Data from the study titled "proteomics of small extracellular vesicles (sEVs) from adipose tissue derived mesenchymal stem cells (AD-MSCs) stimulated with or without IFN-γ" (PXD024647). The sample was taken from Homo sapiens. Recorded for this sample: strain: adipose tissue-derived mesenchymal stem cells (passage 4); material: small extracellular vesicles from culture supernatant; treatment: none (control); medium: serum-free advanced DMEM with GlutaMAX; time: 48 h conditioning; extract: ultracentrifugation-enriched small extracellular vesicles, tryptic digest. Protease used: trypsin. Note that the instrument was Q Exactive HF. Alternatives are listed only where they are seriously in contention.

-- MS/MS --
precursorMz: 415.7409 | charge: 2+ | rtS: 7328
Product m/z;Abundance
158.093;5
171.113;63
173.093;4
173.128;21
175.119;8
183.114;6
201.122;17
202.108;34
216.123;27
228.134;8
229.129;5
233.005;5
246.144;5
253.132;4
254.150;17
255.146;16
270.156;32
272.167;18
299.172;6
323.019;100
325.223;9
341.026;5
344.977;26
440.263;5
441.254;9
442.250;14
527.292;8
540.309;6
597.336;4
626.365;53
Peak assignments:
- b4, 441.25
- b5 +V, 540.31
- b6 +G, 597.34
- b6 2+, 299.17
- a2, 228.13
Suggested sequence: [Formyl]-NLGKVGSK
Estimated confidence: 25%
Other candidates: NLGKVGS[Formyl]K - 5%; other - 70%